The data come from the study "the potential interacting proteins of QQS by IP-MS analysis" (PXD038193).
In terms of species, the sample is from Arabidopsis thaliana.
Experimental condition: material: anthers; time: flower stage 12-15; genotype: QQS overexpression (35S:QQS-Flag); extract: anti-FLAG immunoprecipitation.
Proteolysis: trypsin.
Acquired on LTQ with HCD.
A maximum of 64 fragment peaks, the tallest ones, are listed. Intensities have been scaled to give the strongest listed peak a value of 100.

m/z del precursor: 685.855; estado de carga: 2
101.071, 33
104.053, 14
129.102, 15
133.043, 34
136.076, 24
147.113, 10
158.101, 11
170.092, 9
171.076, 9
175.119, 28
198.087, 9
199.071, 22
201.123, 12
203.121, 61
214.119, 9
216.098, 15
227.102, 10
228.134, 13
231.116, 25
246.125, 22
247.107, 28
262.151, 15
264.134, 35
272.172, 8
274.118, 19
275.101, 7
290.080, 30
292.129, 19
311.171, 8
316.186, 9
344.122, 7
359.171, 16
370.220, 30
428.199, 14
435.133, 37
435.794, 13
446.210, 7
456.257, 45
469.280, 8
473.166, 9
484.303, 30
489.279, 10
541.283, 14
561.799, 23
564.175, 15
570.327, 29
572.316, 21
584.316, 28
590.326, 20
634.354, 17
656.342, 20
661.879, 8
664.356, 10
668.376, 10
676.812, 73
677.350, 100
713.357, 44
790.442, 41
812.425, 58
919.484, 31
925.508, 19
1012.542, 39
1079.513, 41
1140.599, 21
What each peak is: 677.350 (precursor-NH3++); 203.121 (a2); 812.425 (y7); 456.257 (y4); 713.357 (y6); 1012.542 (y9); 101.071 (imm Q); 584.316 (y5); 175.119 (y1); 231.116 (b2); 561.799 (y10-H2O++); 1140.599 (y10); 925.508 (y8); 359.171 (b3); 104.053 (imm M); 428.199 (b4-H2O); 541.283 (b5-H2O); 272.172 (y2); 446.210 (b4)
Proposed sequence: MVQSLVEQPSPR (good, 90%)
Mods: none | Explained intensity: 41% | Backbone bonds with an ion: 9 of 11